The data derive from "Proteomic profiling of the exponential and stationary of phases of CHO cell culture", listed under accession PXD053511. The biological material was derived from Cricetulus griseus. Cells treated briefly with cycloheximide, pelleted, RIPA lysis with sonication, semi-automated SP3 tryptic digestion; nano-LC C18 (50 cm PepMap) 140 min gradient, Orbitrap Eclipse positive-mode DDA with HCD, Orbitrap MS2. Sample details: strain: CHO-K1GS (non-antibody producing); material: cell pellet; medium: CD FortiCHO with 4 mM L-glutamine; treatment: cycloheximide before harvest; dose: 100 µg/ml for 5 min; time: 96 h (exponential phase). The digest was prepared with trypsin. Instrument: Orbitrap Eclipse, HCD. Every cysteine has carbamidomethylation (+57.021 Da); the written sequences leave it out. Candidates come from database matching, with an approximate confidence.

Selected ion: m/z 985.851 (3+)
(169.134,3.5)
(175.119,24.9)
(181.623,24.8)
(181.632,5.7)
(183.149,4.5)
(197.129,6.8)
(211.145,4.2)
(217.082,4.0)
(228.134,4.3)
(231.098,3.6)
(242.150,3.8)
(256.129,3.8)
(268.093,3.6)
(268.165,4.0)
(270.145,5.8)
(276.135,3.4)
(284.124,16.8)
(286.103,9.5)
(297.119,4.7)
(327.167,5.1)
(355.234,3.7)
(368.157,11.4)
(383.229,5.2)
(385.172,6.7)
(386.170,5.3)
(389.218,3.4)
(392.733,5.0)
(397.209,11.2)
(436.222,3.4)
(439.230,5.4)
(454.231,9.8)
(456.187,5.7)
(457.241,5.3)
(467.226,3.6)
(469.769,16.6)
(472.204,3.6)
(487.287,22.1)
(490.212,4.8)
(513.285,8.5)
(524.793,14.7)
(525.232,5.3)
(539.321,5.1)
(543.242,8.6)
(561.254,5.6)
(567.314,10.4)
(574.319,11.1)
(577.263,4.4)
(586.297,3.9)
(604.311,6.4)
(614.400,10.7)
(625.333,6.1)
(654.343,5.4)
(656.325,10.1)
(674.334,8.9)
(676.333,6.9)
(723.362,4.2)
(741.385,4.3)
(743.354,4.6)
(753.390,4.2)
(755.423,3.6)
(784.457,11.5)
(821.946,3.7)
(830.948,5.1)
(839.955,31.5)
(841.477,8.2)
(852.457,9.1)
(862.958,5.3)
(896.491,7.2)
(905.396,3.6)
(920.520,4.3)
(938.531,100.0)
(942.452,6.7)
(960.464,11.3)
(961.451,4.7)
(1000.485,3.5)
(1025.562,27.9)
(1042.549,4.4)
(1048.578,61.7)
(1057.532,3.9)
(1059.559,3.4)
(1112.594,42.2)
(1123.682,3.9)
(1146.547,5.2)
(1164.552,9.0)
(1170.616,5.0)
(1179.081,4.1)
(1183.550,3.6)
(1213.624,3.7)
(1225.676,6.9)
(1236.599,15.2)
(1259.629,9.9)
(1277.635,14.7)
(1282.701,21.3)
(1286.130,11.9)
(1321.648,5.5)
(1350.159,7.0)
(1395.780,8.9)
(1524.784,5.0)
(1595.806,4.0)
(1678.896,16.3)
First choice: DTSVSALSQAGFLPGELGLSSPGPLSPSGVK
Confidence in the match: 99%
Competing matches: none
Theoretical neutral mass: 2954.5237 Da; Matched intensity: 57%; Bonds covered: 17 of 30; Precursor neutral mass: 2954.531 Da; Stretches of unproven order: D1-T2, S3-S5, S8-A10, G11-F12, P14-E16, P24-L25, P27-K31
Interpreted peaks: int(LP-CO) (183.149), int(LP) (211.145), b2 (217.082), int(LPG) (268.165), int(AGF) (276.135), int(PGE) (284.124), b3-H2O (286.103), b4-H2O (385.172), int(AGFL) (389.218), y8^2 (392.733), int(LPGE) (397.209), int(PGELG) (454.231), y10^2 (469.769), b5-H2O (472.204), y5 (487.287), b5 (490.212), y11^2 (513.285), b6-H2O (543.242), b6 (561.254), int(PGELGL) (567.314), y6 (574.319), b7-H2O (656.325), b7 (674.334), b8-H2O (743.354), y8 (784.457), y18-H2O^2 (830.948), y18^2 (839.955), y9 (841.477), y19^2 (896.491), y10-H2O (920.520), y10 (938.531), b10-H2O (942.452), b10 (960.464), y11 (1025.562), y12 (1112.594), b12-H2O (1146.547), b12 (1164.552), y13 (1225.676), b13-H2O (1259.629), b13 (1277.635), y14 (1282.701), y15 (1395.780), y18 (1678.896)